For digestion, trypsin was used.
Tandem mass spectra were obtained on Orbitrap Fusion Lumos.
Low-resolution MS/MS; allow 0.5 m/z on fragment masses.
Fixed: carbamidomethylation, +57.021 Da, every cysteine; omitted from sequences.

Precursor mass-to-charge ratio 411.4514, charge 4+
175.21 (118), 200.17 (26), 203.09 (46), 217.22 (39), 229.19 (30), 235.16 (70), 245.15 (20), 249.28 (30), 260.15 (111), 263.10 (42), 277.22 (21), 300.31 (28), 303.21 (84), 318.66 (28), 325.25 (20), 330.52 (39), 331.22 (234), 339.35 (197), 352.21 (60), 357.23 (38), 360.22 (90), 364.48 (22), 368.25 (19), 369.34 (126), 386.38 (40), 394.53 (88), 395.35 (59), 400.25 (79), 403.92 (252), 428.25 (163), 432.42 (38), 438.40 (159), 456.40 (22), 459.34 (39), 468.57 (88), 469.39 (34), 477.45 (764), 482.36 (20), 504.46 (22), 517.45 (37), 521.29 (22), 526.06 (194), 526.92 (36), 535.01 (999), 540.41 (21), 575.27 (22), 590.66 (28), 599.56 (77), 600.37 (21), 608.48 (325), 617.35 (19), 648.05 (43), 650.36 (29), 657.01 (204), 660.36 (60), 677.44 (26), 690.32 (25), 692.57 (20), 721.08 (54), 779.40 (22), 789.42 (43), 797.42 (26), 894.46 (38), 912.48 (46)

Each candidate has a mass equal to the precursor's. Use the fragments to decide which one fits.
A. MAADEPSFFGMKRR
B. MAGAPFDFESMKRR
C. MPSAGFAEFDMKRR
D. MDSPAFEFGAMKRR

B, that is, MAGAPFDFESMKRR.

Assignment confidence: 99%
Matched peaks: {"y(1)": 175.21, "b(2)": 203.09, "b(3)": 260.15, "a(4)": 303.21, "y(2) or b(4)": 331.22, "y(5)++": 339.35, "y(6)++": 403.92, "b(5)": 428.25, "y(10)+++": 438.40, "y(3)": 459.34, "y(7)++": 477.45, "y(8)++": 535.01, "b(6)": 575.27, "y(9)++": 608.48, "y(10)++ or b(12)++": 657.01, "y(5)-NH3": 660.36, "y(5)": 677.44, "b(7)": 690.32, "y(11)++": 692.57, "y(12)++": 721.08, "y(6)-NH3": 789.42}